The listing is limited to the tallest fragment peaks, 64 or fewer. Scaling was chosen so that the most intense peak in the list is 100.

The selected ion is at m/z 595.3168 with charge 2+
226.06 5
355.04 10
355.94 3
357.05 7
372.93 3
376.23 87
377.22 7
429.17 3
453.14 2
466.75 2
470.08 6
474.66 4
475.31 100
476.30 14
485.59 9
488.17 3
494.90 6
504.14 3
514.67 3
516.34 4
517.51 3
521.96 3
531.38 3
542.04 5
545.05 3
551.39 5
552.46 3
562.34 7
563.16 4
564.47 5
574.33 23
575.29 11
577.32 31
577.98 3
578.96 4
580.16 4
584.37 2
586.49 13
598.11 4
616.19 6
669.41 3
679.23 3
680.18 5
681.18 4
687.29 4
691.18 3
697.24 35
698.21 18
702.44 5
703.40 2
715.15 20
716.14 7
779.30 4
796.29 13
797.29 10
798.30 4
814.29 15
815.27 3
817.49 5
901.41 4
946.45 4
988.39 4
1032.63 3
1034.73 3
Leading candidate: ENEDQVVK[TMT6plex], almost certain
Modifications: a TMT 6/10/11-plex tag on K8; Error: +0.1 ppm; Share of listed intensity explained: 67%; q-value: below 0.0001; From protein: 2-hydroxyacyl-CoA lyase 2 (ILVBL, A1L0T0); Location: 592-599; Taxon: Homo sapiens; Observed mass: 1188.619 Da; Residues the ladder does not order: E1-N2
Fragment matches:
b2-H2O 226.06
b3-H2O 355.04
b3-H2O+i 355.94
y1 376.23
y1+i 377.22
b4-H2O 470.08
y2 475.31
y2+i 476.30
b4 488.17
y3 574.33
y3+i 575.29
parent-H2O²⁺ 586.49
b5-H2O 598.11
b5 616.19
a6 687.29
b6-H2O 697.24
y4 702.44
y4+i 703.40
b6 715.15
b6+i 716.14
b7-H2O 796.29
b7 814.29
b7+i 815.27
y5 817.49
y6 946.45

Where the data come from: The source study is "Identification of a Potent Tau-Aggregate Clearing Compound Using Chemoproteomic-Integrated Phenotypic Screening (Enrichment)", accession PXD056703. The sample was obtained from Homo sapiens. The sample: strain: SH-SY5Y; material: cell lysate; extract: streptavidin enrichment of probe-labelled proteins. Protease: trypsin. Mass spectrometer Orbitrap Fusion Lumos, fragmentation CID. MS2 resolution: low (0.5 m/z tolerance).